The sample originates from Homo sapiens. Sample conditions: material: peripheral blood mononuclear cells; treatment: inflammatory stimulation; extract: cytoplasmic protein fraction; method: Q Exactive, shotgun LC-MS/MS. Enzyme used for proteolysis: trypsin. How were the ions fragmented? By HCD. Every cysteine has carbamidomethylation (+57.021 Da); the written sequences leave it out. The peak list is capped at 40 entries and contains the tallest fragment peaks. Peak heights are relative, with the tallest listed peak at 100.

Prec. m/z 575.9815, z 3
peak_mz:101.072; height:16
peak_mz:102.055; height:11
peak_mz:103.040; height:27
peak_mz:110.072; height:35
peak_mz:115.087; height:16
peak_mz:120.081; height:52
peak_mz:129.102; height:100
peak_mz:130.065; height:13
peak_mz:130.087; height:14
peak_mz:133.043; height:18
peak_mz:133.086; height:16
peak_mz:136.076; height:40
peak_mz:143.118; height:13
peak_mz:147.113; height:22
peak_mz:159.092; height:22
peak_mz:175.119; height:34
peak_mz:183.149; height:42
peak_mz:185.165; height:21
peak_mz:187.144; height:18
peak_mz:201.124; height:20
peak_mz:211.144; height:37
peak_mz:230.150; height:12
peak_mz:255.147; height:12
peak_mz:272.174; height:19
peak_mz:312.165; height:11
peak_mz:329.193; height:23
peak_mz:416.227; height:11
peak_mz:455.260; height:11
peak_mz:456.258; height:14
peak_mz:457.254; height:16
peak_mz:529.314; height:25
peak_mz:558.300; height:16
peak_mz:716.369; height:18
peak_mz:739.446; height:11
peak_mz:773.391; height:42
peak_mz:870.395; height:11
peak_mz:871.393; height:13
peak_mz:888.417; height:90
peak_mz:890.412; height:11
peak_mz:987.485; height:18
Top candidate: TKWIPLVN[Deamidated]GGTTQGPR
Assignment confidence: 0.99
Competing matches: none
Chemical formula: C77H124N22O23 | Theoretical neutral mass: 1724.9210 Da | Error: +1.0 ppm | Protein: Mitochondrial Rho GTPase 2 (RHOT2, Q8IXI1) | Species: Homo sapiens | Neutral mass: 1724.923 Da | Order not fixed by the main ion series: T1-K2, P5-L6, G10-T11
Assignments:
101.07 → imm. Q
159.09 → imm. W
175.12 → y(1)
183.15 → int IP-CO
211.14 → int IP
230.15 → b(2)
255.15 → y(2)-NH3
272.17 → y(2)
312.17 → y(3)-NH3
329.19 → y(3)
416.23 → b(3)
457.25 → y(4)
529.31 → b(4)
558.30 → y(5)
716.37 → y(7)
739.45 → b(6)
773.39 → y(8)
871.39 → y(9)-NH3
888.42 → y(9)
987.49 → y(10)